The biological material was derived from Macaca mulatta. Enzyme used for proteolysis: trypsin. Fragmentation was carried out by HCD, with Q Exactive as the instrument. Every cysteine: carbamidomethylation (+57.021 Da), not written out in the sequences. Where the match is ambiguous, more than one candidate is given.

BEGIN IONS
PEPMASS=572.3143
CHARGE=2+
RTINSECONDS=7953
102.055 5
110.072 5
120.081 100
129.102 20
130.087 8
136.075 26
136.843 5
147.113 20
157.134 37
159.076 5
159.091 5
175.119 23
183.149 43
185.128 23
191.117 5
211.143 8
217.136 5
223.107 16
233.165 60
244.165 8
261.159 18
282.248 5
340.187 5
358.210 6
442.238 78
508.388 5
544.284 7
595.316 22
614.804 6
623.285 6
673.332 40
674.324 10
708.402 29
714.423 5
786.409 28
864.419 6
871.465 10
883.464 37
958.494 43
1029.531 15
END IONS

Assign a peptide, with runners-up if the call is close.
FLPLEWNPK
ID confidence: firm, 99%

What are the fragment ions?
102.055 -> immonium E, 120.081 -> immonium F, 129.102 -> y1-H2O, 130.087 -> y1-NH3, 147.113 -> y1, 159.091 -> immonium W, 183.149 -> LP-CO internal, 211.143 -> LP internal, 233.165 -> a2, 244.165 -> y2, 261.159 -> b2, 340.187 -> PLE internal, 358.210 -> b3, 442.238 -> y7²⁺, 544.284 -> y4, 673.332 -> y5, 786.409 -> b6, 883.464 -> y7

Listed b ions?
b2, b3 and b6.

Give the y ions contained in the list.
y1, y2, y4, y5 and y7.

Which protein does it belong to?
Contactin associated protein family member 4 (CNTNAP4, A0A5F7ZCP2), residues 157 to 165.